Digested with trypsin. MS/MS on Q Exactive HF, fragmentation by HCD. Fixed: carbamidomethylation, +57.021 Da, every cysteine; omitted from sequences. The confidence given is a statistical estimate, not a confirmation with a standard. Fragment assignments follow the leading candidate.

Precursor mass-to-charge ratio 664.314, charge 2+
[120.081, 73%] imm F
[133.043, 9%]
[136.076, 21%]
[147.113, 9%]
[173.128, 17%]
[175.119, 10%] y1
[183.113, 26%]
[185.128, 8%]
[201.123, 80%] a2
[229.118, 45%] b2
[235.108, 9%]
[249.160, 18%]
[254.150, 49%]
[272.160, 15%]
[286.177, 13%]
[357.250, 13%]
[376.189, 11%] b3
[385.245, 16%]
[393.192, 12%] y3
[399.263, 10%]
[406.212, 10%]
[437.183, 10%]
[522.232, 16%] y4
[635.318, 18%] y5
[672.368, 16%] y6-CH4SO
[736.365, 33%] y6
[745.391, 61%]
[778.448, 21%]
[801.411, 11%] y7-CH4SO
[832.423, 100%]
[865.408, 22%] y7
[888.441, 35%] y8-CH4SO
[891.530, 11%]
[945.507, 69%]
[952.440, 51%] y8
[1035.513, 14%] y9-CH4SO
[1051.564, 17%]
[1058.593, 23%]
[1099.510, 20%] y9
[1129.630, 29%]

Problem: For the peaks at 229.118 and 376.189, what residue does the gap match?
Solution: The step is 147.071; phenylalanine (F) has residue mass 147.068 and matches it.

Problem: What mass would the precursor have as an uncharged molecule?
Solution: 1326.613 Da, from (m/z − 1.00728) × 2.

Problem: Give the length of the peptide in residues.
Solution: Peptide length = 11 residues.

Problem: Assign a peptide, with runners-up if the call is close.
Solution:
#1 DLFSETLEAM(+15.99)R | very strong, 99%
Probable co-eluting peptide: LYCIYVAIGQK/2 at m/z 664.36, with y1 147.113, b3 437.183, y7 778.448, y8 891.530, y9 1051.564